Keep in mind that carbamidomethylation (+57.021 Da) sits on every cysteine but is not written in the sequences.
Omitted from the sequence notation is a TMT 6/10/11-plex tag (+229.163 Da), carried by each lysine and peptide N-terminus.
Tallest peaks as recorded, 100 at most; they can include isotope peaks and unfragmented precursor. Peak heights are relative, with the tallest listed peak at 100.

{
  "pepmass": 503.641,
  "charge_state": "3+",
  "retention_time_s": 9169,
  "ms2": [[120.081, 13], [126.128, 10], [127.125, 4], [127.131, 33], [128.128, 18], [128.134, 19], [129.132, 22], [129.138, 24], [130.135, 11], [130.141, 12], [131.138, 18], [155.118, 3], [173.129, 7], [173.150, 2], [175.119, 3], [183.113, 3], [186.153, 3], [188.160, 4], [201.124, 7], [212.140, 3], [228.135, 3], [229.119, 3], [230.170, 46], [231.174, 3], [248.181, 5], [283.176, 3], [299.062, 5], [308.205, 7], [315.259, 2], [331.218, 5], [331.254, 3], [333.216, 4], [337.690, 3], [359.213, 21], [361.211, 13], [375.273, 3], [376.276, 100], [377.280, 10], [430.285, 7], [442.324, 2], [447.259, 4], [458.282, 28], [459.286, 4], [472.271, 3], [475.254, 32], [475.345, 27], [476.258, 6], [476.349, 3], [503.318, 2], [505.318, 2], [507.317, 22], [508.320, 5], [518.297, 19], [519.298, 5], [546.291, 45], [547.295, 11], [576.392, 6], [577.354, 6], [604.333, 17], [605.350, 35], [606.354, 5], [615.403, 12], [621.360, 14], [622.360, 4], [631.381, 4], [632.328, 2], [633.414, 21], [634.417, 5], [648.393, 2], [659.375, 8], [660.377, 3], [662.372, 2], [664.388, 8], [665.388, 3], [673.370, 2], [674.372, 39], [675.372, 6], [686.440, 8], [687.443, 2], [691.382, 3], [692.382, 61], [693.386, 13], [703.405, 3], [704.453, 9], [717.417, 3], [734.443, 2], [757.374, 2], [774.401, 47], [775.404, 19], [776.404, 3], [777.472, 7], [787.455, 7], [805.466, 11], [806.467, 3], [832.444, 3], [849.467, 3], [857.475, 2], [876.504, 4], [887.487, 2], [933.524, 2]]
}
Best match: EVFSIAGTVK, probability 0.99
PTMs: only the fixed ones | Molecular formula: C64[13C]8H119N13[15N]2O19 | Monoisotopic mass: 1507.9016 Da | Bonds covered: 9 of 9 | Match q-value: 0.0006 | Protein's organism: Homo sapiens | Measured neutral mass: 1507.901 Da | Residues the ladder does not order: none
Identified fragments: 120.081: imm. F | 126.128: tag reporter | 127.125: tag reporter | 127.131: tag reporter | 128.128: tag reporter | 128.134: tag reporter | 129.132: tag reporter | 129.138: tag reporter | 130.135: tag reporter | 130.141: tag reporter | 131.138: tag reporter | 173.129: SI-28 internal | 183.113: SI-18 internal | 201.124: SI internal | 230.170: intact tag | 231.174: intact tag 13C | 308.205: y(4)-18^2 | 331.218: a(1) | 359.213: b(1) | 376.276: y(1) | 377.280: y(1) 13C | 430.285: a(2) | 447.259: VFSI internal | 458.282: b(2) | 459.286: b(2) 13C | 475.345: y(2) | 476.349: y(2) 13C | 576.392: y(3) | 577.354: a(3) | 605.350: b(3) | 606.354: b(3) 13C | 615.403: y(4)-18 | 633.414: y(4) | 634.417: y(4) 13C | 664.388: a(4) | 665.388: a(4) 13C | 674.372: b(4)-18 | 675.372: b(4)-18 13C | 686.440: y(5)-18 | 687.443: y(5)-18 13C | 692.382: b(4) | 693.386: b(4) 13C | 704.453: y(5) | 777.472: a(5) | 787.455: b(5)-18 | 805.466: b(5) | 806.467: b(5) 13C | 876.504: b(6) | 933.524: b(7)
Likely co-fragmented peptide: MNALDLNMK (3+), giving 475.254: b(2) | 507.317: y(2) | 546.291: b(3) | 621.360: y(3) | 659.375: b(4) | 734.443: y(4) | 774.401: b(5) | 849.467: y(5) | 887.487: b(6)

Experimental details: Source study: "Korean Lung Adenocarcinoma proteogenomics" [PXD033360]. This sample is of Homo sapiens origin. The sample: material: lung tissue; clinical group: never-smoker lung adenocarcinoma without EGFR or ALK alteration; extract: tryptic peptides, high-pH reversed-phase fraction, global proteome; fraction: 15. Digestion of the proteins employed trypsin. Peptides were fragmented with HCD and the spectra were recorded on Q Exactive.